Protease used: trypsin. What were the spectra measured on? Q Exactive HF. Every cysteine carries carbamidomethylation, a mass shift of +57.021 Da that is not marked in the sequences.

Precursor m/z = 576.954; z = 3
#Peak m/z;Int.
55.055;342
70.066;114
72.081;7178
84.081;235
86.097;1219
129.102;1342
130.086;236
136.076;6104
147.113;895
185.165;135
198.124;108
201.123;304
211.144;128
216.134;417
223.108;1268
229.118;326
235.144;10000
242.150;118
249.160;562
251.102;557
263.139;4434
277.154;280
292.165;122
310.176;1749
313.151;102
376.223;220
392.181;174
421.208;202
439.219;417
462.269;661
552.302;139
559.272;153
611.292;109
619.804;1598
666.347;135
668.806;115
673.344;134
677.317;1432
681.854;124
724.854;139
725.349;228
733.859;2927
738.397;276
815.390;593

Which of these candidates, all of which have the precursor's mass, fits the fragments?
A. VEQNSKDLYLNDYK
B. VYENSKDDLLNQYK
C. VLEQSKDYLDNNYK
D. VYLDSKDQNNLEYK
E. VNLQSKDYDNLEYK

(D)

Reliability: 99%
Peak labels: 72.081 (immonium V); 84.081 (immonium K-17); 86.097 (immonium L/I); 129.102 (y1-18); 130.086 (y1-17); 136.076 (immonium Y); 147.113 (y1); 198.124 (internal SK-18); 201.123 (internal LD-28); 216.134 (internal SK); 229.118 (internal LD); 235.144 (a2); 249.160 (internal YL-28); 263.139 (b2); 277.154 (internal YL); 292.165 (y2-18); 310.176 (y2); 376.223 (b3); 392.181 (internal YLD); 421.208 (y3-18); 439.219 (y3); 552.302 (y4); 611.292 (y10-17^2); 619.804 (y10^2); 666.347 (y5); 668.806 (y11-17^2); 677.317 (y11^2); 724.854 (y12-18^2); 725.349 (y12-17^2); 733.859 (y12^2); 815.390 (y13^2)